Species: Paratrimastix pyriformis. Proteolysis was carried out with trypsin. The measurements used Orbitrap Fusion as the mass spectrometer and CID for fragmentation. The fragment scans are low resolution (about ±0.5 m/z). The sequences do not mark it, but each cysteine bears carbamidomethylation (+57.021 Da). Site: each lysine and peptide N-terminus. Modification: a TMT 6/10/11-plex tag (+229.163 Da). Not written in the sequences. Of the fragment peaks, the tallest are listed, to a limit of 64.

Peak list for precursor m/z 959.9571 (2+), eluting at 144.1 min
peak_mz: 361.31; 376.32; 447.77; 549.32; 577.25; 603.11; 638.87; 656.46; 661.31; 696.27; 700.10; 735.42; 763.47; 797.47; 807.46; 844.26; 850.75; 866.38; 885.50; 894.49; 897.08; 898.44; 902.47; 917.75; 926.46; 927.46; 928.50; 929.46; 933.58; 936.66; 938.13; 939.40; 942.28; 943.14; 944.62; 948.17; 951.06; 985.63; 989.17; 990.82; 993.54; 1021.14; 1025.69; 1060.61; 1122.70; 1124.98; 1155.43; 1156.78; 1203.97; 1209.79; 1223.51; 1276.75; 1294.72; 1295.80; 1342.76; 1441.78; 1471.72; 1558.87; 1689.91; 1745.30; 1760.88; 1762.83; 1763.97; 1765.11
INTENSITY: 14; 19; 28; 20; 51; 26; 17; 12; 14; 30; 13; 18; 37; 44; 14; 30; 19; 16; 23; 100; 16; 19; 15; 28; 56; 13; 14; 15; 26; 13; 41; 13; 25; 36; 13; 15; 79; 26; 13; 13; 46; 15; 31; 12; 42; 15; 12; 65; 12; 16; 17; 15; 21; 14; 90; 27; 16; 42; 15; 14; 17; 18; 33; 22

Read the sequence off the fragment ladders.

The precursor appears at m/z 959.9571 with charge 2+; its neutral mass is 1917.900 Da.

In the y series, reading runs from the C-terminus and begins at water plus a proton (19.018):
y? 696.27: +677.25 = a gap (residues unknown)
y? 797.47: +101.20 = T
y? 926.46: +128.99 = E
y? 1025.69: +99.23 = V
y? 1156.78: +131.09 = M
y? 1342.76: +185.98 = W
y? 1471.72: +128.96 = E
y? 1558.87: +87.15 = S
MH+ - last y ion: 360.04 = M with the terminal +229.16

Here is the b series, read from the N-terminus and starting from a proton (1.007):
b1 361.31: +360.30 = M with the terminal +229.16
b3 577.25: +215.94 = a gap that could be D + T, or E + S
b4 763.47: +186.22 = W
b5 894.49: +131.02 = M
b6 993.54: +99.05 = V
b7 1122.70: +129.16 = E
b8 1223.51: +100.81 = T
b9 1294.72: +71.21 = A
b10 1441.78: +147.06 = F
What remains between the final b ion and the whole peptide (MH+, less water)? 459.12 = a gap (residues unknown)

So far the sequence reads MSEWMVETAF[459.12], with masses in place of the unread parts.

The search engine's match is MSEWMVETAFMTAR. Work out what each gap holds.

MTAR accounts for the 459.12 gap (calc. 459.226).
The whole peptide comes to 1917.899 Da, against 1917.900 measured.

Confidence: very strong
Peak labels: b5 894.49, y11 1342.76, parent-H2O^2+ 951.06, y10 1156.78, y8 926.46, b3 577.25, b6 993.54, y7 797.47, b7 1122.70, y13 1558.87, b4 763.47, y9 1025.69, y6 696.27, b10 1441.78, b9 1294.72, a3 549.32, a4 735.42, b8 1223.51, y12 1471.72, a5 866.38, b9-H2O 1276.75, b1 361.31, b9 M+1 1295.80, y8 M+1 927.46